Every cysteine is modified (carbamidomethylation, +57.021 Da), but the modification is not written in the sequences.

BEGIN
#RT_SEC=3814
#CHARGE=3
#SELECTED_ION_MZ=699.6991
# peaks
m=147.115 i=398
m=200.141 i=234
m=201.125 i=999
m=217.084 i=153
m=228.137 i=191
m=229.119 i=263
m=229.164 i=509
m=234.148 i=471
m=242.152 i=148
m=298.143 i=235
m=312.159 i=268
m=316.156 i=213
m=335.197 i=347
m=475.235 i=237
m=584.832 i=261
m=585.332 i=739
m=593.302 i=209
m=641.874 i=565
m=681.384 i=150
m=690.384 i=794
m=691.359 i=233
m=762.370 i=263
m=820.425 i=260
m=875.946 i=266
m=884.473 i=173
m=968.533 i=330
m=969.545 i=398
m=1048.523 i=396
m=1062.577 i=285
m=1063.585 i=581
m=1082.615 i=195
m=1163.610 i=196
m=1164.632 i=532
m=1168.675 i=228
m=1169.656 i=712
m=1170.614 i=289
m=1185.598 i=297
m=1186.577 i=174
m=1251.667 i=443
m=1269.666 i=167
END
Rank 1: DTLQVQNIHGAFNALGGADR
Reliability: 0.85
Alternatives: none in contention
Mods: none
Chemical formula: C89H141N29O30
Theoretical neutral mass: 2096.0399 Da
Explained intensity: 18%
Organism: Homo sapiens
Termini: one end was not made by the enzyme
Marked peaks: y(11) 1048.523, y(12) 1185.598, b(3)-H2O 312.159, y(17)-NH3++ 875.946, y(15)-NH3++ 762.370, y(16)++ 820.425, y(5) 475.235, y(12)++ 593.302, y(17)++ 884.473, b(2) 217.084

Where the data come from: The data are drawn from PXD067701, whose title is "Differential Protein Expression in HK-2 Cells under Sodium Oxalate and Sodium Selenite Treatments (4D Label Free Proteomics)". Organism of origin: Homo sapiens. Urea lysis, FASP trypsin digestion; nanoLC (EASY nLC 1200, 30 cm C18, 150 min gradient) on Q Exactive HF-X, data-dependent acquisition, HCD top 60. The proteins were cleaved with trypsin. Fragmentation | HCD.